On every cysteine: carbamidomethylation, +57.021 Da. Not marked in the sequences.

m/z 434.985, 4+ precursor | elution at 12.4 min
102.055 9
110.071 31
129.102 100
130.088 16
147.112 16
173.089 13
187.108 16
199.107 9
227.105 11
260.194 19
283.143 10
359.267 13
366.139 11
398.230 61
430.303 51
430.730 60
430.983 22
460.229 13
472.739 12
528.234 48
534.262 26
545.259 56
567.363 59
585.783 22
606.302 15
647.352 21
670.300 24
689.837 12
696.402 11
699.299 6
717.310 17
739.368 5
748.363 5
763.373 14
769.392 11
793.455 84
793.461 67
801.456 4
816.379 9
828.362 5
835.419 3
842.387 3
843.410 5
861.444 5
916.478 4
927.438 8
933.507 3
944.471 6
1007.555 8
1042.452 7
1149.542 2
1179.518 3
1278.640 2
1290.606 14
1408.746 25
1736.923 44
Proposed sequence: KAETDGKDVPEHAVLK
Conf.: 0.99
Backbone bonds with an ion: 11 of 15
Neutral mass: 1735.911 Da
Stretches of unproven order: K1-A2, T4-D5, G6-K7, D8-V9
Ions assigned: 102.055 immonium E, 110.071 immonium H, 129.102 y1-H2O, 130.088 y1-NH3, 147.112 y1, 199.107 internal-PE-CO, 227.105 internal-PE, 260.194 y2, 359.267 y3, 398.230 y11^3+, 430.303 y4, 430.730 p-NH3^4+, 430.983 p-NH3^4+ M+1, 460.229 b13^3+, 472.739 b9^2+, 528.234 b5-NH3, 545.259 b5, 567.363 y5, 585.783 b11^2+, 647.352 internal-PEHAVL, 689.837 b13^2+, 696.402 y6, 739.368 b14^2+, 769.392 y14^2+, 793.455 y7, 916.478 a9, 927.438 b9-NH3, 944.471 b9, 1007.555 y9, 1290.606 b12-NH3, 1408.746 y13, 1736.923 p

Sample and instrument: The sample was taken from Cyprinus carpio. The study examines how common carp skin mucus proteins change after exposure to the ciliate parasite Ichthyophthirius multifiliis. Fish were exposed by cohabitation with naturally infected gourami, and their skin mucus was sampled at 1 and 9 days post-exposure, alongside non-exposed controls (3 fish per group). The sample: material: skin mucus; treatment: Ichthyophthirius multifiliis exposure by cohabitation; time: 9 days post-exposure; group: exposed 9 days. Proteolytic enzyme: trypsin. Instrument | TripleTOF 5600.